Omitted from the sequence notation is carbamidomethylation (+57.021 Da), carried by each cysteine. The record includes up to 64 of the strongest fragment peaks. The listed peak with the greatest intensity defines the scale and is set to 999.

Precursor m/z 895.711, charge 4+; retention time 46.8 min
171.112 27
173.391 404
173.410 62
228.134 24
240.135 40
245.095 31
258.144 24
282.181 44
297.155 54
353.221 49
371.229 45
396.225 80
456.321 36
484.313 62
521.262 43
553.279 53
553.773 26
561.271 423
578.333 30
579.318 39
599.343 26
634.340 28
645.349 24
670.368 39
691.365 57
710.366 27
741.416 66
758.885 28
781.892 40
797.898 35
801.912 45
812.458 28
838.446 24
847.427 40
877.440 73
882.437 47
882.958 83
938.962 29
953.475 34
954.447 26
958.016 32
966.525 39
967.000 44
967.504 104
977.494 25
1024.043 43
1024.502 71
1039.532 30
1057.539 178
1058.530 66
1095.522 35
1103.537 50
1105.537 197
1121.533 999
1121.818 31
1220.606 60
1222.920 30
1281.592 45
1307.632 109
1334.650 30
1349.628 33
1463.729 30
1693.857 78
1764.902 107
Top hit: AVSLLN(deam)AAAGN(deam)GIAHTMVAPALNLSVPM(ox)WGLSGTEK
Certainty: 0.90
Chemical formula: C157H255N41O50S2
Theoretical neutral mass: 3578.8113 Da
Explained intensity: 65%
Order not fixed by the main ion series: A1-V2, G10-T16, P20-A21, L22-L24, P27-M28, S32-K36
Peaks accounted for:
ion	m/z
y10	1121.533
y10^2	561.271
y10-CH4SO	1057.539
y12	1307.632
b19	1764.902
b19^2	882.958
int. PALN	396.225
b18	1693.857
y8	877.440
b12-NH3	1024.502
b8	741.416
b5	484.313
y11	1220.606
y7	691.365
y10-H2O	1103.537
b4-H2O	353.221
b4	371.229
int. PAL	282.181
b21^2	967.000
y5	521.262
b18^2	847.427
b3-H2O	240.135
b7	670.368
a5	456.321
b17^2	797.898
int. PM(ox)	245.095
b16	1463.729
b9	812.458
y14-H2O^2	758.885
y6	634.340
b2	171.112
b6	599.343
int. LN	228.134
b3	258.144

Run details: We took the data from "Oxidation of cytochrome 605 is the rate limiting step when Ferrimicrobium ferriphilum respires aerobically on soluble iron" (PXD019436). Material from Ferrimicrobium acidiphilum DSM 19497 was analysed. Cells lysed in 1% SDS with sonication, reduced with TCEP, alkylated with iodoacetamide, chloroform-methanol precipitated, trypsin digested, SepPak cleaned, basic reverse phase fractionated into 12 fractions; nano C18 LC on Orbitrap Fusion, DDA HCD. The sample: run type: fraction series; strain: DSM 19497; material: cells; fraction: basic reverse phase fraction 05. Protein cleavage by trypsin. The instrument was Orbitrap Fusion, and the fragmentation method was HCD.